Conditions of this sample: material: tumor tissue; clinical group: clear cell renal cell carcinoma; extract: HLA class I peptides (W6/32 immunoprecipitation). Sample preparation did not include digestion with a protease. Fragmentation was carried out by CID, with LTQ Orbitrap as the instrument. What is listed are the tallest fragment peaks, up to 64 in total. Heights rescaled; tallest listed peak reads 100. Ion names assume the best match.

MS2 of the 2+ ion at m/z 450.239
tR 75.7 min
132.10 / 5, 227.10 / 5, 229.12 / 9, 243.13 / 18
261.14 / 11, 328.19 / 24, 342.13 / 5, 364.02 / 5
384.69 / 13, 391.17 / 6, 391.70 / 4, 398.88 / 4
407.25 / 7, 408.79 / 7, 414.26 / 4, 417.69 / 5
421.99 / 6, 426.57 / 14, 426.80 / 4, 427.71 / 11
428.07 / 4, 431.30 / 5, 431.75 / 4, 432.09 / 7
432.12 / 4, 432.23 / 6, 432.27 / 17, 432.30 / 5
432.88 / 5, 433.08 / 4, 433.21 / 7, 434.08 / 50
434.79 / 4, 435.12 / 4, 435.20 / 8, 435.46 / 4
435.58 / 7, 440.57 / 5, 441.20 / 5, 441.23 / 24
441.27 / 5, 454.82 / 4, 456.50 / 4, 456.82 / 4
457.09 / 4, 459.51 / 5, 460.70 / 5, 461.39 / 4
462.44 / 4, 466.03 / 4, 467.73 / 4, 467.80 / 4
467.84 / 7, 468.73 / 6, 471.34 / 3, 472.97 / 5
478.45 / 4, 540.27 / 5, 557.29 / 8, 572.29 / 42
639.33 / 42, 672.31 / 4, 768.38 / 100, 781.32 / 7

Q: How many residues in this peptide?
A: Length: 8 residues.

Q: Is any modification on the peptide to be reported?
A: No, there is none to report.

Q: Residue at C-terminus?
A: The residue is leucine or isoleucine (L/I).

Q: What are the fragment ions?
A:
m/z 768.38: b(7)
m/z 639.33: b(6)
m/z 572.29: y(5)
m/z 328.19: b(3)
m/z 441.23: parent-H2O++
m/z 243.13: y(2)-H2O
m/z 261.14: y(2)
m/z 229.12: b(2)
m/z 132.10: y(1)
m/z 441.20: int EVPD
m/z 540.27: b(5)

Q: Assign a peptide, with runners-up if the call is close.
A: VEVPDVEL
Probability correct: 99%
Next best: -

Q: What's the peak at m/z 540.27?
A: The identity of the m/z 540.27 peak is b(5): the first 5 residues (VEVPD), charge 1+.

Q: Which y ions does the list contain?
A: y1, y2 and y5.

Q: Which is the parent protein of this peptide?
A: Neuroblast differentiation-associated protein AHNAK (AHNAK, Q09666), residues 1891 to 1898.